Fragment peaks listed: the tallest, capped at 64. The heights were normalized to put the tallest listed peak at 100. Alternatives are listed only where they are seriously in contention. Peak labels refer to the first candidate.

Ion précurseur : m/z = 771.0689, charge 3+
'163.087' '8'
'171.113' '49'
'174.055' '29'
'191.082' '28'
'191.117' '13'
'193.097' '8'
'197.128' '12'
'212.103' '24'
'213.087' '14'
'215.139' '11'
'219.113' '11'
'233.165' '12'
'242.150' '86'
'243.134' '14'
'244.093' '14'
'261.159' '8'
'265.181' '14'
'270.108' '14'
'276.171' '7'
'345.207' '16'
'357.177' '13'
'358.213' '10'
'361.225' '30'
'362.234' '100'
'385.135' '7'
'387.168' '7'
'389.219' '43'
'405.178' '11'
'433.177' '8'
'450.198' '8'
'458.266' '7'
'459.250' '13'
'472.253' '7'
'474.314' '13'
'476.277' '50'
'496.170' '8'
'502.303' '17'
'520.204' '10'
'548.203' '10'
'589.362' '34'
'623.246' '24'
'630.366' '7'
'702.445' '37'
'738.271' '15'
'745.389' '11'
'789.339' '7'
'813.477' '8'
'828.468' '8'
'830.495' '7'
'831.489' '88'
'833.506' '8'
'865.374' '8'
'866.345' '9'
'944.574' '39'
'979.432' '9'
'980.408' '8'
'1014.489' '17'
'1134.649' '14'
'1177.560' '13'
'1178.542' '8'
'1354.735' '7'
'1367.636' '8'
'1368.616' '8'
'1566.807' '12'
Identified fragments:
1134.649: y9
1354.735: y11
1566.807: y13
171.113: b2
242.150: b3
389.219: b4
502.303: b5
630.366: b6
745.389: b7
1014.489: b10
1177.560: b11
345.207: y6-NH3++
361.225: a4
270.108: int(PDG)
357.177: int(IQD)
385.135: int(DPDG)
Leading candidate: GLAFIQDPDGYWIEILNPNK(+8.01) [0.80]

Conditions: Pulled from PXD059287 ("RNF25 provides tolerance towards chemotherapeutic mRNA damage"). Sampled organism(s): Homo sapiens. Sample conditions: strain: HAP1; material: cells; dose: 5 µM; time: 4 hours; extract: diGly (ubiquitin remnant) peptide enrichment. The peptides result from digestion with trypsin. The measurements used Q Exactive Plus as the mass spectrometer and HCD for fragmentation.